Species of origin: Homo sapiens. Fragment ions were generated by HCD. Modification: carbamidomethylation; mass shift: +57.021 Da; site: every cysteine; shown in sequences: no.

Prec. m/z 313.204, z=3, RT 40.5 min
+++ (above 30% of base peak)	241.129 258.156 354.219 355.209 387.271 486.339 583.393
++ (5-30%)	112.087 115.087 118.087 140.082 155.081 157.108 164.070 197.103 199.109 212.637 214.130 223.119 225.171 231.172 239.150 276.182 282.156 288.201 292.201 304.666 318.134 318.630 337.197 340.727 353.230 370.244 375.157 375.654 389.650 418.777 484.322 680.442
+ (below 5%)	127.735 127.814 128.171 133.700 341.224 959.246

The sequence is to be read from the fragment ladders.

Precursor neutral mass is 936.590 Da (m/z 313.204, charge state 3+).

The y series is read from the C-terminus and starts from water plus a proton (19.018):
y1 118.087: +99.069 = V
y2 231.172: +113.085 = L/I
y3 387.271: +156.099 = R
y4 486.339: +99.068 = V
y5 583.393: +97.054 = P
y6 680.442: +97.049 = P
Difference between MH+ and the last y ion: 257.16 = a gap that may be E + K, or R + T (this step gives no order)

b ions in order from the N-terminus, measured from a proton (1.007):
b2 258.156: +257.149 = a gap that may be E + K, or R + T (this step gives no order)
b3 355.209: +97.053 = P

What the steps support is [gap 257.149]PPVRLV; they leave the rest open. Any L could be I.

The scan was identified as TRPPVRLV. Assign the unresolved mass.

257.149 = TR (calculated 257.149)
Its calculated mass is 936.587 Da, and the precursor gives 936.590.

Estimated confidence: near certain, 99%
Fragment matches: imm(R-NH3) at 112.087, y1 at 118.087, y2 at 231.172, b2-NH3 at 241.129, b2 at 258.156, y5++ at 292.201, b3-H2O at 337.197, y6++ at 340.727, int(PVR) at 353.230, b6++ at 354.219, b3 at 355.209, y3-NH3 at 370.244, y3 at 387.271, y7++ at 418.777, y4 at 486.339, y5 at 583.393, y6 at 680.442